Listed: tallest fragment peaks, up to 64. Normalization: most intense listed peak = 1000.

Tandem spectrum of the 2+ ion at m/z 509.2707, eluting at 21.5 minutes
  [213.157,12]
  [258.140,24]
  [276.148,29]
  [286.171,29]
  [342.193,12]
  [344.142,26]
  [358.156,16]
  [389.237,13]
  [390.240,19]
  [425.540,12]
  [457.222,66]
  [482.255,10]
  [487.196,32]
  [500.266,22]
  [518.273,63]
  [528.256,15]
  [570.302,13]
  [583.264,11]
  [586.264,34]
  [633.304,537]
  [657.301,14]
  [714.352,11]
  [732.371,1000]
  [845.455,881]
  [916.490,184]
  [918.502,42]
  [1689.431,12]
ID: TAIVDEIEK
Confidence: 99%
Molecular formula: C44H76N10O17
Calculated monoisotopic mass: 1016.5390 Da
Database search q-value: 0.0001
Protein: ATP synthase subunit d, mitochondrial (PDIGIT_LOCUS1398, A0A9W4XE41)
Measured neutral mass: 1016.527 Da
Termini: one end was not made by the enzyme
Fragment annotation:
y3 389.237
y4 518.273
y5 633.304
y6 732.371
y7 845.455
y8 916.490
b3 286.171
b5 500.266
y2-H2O 258.140
y6-H2O 714.352
b5-H2O 482.255
int. IV 213.157
int. VDE 344.142
int. DEI 358.156
int. IVDE 457.222
int. DEIE 487.196

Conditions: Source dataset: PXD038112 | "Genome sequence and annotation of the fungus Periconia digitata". Sampled organism(s): Periconia digitata. Sample details: strain: Y3 (CNCM I-4278); material: mycelium. Digestion of the proteins employed trypsin. Spectrometer: timsTOF Pro.